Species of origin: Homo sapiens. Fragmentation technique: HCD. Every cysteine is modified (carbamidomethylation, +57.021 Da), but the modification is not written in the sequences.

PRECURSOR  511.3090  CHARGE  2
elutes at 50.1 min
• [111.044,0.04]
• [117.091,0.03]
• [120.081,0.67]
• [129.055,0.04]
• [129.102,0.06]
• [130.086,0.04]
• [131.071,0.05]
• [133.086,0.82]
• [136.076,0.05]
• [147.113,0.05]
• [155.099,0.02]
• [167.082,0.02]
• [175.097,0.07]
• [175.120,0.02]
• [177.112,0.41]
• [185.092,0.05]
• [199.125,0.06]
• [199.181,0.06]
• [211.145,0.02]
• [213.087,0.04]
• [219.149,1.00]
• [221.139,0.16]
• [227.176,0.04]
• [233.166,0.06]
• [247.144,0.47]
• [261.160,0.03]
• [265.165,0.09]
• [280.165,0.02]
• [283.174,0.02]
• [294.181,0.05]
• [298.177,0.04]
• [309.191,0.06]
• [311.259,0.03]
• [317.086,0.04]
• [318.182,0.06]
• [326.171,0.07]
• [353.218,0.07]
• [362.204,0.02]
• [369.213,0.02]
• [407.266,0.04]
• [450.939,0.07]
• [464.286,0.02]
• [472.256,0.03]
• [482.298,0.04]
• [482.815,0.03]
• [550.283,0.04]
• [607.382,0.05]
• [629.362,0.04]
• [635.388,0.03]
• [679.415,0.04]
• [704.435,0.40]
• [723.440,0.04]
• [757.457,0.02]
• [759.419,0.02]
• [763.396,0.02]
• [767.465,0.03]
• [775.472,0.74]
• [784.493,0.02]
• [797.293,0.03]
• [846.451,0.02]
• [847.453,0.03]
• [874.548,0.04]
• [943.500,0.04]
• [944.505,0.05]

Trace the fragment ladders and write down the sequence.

Precursor m/z 511.3090, charge 2+, neutral mass 1020.603 Da.

y series, reading in from the C-terminus, initial value water plus a proton (19.018):
y1 147.113: +128.095 = K
y2 294.181: +147.068 = F
y3 407.266: +113.085 = L/I
y5 607.382: +200.116 = a gap that may be L/I + S, or T + V (this step gives no order)
y6 704.435: +97.053 = P
y7 775.472: +71.037 = A
y8 874.548: +99.076 = V
From the final y ion to the full peptide (MH+): 147.06 = F

b series, read from the N-terminus, starting from a proton (1.007):
b2 247.144: +246.137 = a gap that may be F + V (this step gives no order)
b3 318.182: +71.038 = A

What the steps support is FVAP(200.116 Da)LFK; they leave the rest open. Any L could be I.

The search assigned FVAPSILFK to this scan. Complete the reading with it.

200.116: SI, 200.116 by calculation
The whole peptide comes to 1020.601 Da, against 1020.603 measured.

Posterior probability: 0.99
Peaks accounted for: 120.08 Imm-F, 129.10 y1-H2O, 130.09 y1-NH3, 147.11 y1, 167.08 internal PS-H2O, 185.09 internal PS, 199.18 internal IL-CO, 219.15 a2, 227.18 internal IL, 233.17 internal LF-CO, 247.14 b2, 261.16 internal LF, 280.17 internal PSI-H2O, 294.18 y2, 298.18 internal PSI, 318.18 b3, 369.21 internal APSI, 407.27 y3, 607.38 y5, 704.44 y6, 757.46 y7-H2O, 775.47 y7, 874.55 y8